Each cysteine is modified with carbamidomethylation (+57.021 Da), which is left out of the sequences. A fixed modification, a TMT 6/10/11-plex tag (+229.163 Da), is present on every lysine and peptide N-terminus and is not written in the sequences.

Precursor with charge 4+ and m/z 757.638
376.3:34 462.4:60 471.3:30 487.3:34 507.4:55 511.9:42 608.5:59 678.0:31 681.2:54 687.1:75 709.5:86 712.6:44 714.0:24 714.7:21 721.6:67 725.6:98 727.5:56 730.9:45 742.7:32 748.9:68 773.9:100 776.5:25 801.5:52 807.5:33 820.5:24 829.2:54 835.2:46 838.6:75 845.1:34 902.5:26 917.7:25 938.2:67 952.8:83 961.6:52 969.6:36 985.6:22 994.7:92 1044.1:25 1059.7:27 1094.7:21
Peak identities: 376.3 y1 +K, 507.4 y2 +M, 608.5 y3 +T, 709.5 y4 +T, 838.6 y5 +E, 969.6 y6 +M, 776.5 y12²⁺, 845.1 y13²⁺ +H, 902.5 y14²⁺ +D, 938.2 y15²⁺ +A, 994.7 y16²⁺ +I, 1044.1 y17²⁺ +V, 1094.7 y18²⁺ +T, 487.3 b2 +EQ, 712.6 b4 +PQ, 471.3 b6²⁺ +QT, 961.6 b16²⁺, 820.5 y5-H2O, 985.6 y16-H2O²⁺
Possible sequences:
- EQPQQTVIADHSLSASHMETTMK [0.99]
Modifications: only the fixed ones
Formula: C122[13C]8H213N33[15N]2O43S2
Share of listed intensity explained: 43%
Protein match: THO complex subunit 5 (THOC5, Q13769)
Taxon: Homo sapiens
Precursor neutral mass: 3026.523 Da
Residues the ladder does not order: E1-Q2, P3-Q4, S12-S16

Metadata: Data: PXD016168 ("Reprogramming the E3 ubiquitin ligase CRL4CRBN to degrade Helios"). Taxonomy: Homo sapiens. Peptides were generated by digestion with trypsin. These are CID spectra acquired on Orbitrap Fusion Lumos. Fragment tolerance: 0.5 m/z.